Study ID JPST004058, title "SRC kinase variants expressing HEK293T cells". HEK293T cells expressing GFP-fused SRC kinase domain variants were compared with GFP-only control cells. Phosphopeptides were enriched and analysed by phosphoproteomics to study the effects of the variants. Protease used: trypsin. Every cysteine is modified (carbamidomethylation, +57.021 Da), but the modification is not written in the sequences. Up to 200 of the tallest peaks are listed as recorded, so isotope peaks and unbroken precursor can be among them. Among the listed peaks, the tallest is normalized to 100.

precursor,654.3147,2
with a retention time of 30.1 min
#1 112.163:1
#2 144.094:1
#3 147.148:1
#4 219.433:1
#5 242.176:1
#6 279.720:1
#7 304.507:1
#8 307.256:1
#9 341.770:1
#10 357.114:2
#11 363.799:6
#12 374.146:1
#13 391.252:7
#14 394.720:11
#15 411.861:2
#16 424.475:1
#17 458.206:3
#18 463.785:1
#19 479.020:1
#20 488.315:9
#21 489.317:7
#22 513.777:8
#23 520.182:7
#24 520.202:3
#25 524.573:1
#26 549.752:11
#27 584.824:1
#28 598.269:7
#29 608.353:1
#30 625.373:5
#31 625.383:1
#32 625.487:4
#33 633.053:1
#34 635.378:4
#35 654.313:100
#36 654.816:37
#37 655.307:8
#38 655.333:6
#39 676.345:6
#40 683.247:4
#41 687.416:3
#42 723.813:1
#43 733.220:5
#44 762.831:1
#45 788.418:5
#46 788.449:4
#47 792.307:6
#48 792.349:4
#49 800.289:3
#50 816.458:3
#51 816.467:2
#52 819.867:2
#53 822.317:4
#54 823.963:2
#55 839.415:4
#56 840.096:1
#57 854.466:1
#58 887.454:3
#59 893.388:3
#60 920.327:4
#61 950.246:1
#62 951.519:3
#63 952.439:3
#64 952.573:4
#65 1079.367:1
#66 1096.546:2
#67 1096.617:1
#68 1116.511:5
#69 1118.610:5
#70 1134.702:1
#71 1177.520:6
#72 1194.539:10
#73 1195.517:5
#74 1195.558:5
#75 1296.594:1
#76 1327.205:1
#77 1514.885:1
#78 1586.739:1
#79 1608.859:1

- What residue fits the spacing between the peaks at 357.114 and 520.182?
  Here the gap is 163.068, a match for tyrosine (Y) with its residue mass of 163.063.

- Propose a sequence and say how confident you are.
  1. IY[+79.9663]YYHVITR - 95%
2. IYY[+79.9663]YHVITR - 5%

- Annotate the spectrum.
  654.313 → prec²⁺
654.816 → prec²⁺ M+1
394.720 → y6²⁺
1194.539 → y8
488.315 → y4
520.182 → b3
1177.520 → y8-NH3
625.373 → y5
683.247 → b4
788.449 → y6
951.519 → y7
357.114 → b2
608.353 → y5-NH3

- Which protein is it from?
  Histone-lysine N-methyltransferase SETD2 (SETD2, Q9BYW2), residues 2405 to 2413.

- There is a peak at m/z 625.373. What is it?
  m/z 625.373 represents y5, namely the last 5 residues (HVITR), charge 1+.

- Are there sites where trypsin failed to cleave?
  None.